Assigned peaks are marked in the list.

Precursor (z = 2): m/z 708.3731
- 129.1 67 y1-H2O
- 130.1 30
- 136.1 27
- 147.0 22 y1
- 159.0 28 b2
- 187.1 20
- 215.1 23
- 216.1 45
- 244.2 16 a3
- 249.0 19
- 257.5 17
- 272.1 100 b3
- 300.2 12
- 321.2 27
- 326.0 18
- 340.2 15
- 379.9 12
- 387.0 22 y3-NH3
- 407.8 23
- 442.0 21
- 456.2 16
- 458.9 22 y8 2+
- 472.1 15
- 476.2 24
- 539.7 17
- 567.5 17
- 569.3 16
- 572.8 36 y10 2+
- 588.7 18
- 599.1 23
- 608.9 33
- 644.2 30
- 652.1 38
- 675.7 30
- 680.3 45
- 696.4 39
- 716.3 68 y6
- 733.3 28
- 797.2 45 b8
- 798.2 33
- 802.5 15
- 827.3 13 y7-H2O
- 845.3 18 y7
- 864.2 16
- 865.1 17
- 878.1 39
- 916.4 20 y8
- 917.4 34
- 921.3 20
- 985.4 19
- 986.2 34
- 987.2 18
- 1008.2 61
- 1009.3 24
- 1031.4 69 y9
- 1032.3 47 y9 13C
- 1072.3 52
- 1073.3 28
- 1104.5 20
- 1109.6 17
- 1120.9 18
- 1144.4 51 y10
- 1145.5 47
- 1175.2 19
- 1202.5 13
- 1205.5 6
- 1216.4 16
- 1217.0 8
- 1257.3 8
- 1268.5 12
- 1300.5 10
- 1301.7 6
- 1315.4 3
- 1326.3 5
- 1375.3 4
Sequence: SALLDAEPSQEKK
How sure: high, 99%
PTMs: none
Calculated monoisotopic mass: 1414.7304 Da
Intensity explained: 33%
Observed mass: 1414.732 Da

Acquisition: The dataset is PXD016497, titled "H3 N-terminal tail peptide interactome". Taxon: Xenopus laevis. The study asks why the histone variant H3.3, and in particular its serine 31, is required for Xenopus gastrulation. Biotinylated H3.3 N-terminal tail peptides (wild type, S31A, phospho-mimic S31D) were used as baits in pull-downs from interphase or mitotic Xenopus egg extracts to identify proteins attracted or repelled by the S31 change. Experimental condition: material: egg extract; extract: biotinylated H3.3 N-terminal tail peptide pull-down, streptavidin beads. The sample was digested using trypsin. Instrument and fragmentation method: Orbitrap Fusion, HCD. Fragment masses are of low resolution, good to about 0.5 m/z.